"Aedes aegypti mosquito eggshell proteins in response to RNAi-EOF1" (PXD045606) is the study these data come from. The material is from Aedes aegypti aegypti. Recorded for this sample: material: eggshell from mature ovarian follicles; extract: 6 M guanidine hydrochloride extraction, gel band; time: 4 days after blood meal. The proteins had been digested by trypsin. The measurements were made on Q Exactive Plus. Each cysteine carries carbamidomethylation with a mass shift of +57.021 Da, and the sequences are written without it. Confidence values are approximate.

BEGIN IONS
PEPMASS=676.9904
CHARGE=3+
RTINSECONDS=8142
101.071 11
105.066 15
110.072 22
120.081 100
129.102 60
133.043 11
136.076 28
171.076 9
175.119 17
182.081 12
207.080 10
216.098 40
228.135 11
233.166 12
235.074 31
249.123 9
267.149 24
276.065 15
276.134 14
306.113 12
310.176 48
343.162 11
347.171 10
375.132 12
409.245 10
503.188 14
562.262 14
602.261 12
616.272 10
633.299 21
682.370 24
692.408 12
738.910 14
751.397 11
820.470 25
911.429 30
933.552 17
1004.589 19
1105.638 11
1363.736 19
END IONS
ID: SQFQAALDGSLCDVQVKY (confidence 90%)
Modified residues: only the fixed ones; Formula: C88H137N23O30S; Precursor error: -6.3 ppm; Bonds covered: 8 of 17; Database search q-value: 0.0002; From protein: Uncharacterized protein (5565525, A0A903UIC5); Order taken from the database: S1-Q2, F3-A5, L7-L11, D13-Q15
Fragment ions: imm F = 120.081, y(2)+ = 310.176, b(2)+ = 216.098, y(7)+ = 911.429, imm Y = 136.076, b(6)+ = 633.299, internal-CD = 276.065, internal-CDVQ = 503.188, b(5)+ = 562.262, internal-QF = 276.134, y(1)+ = 182.081, internal-CDV = 375.132, internal-DVQ = 343.162, imm C(cam) = 133.043, internal-VQ = 228.135, imm Q = 101.071, y(6)+ = 751.397, b(6)-NH3+ = 616.272, y(3)+ = 409.245, internal-FQA = 347.171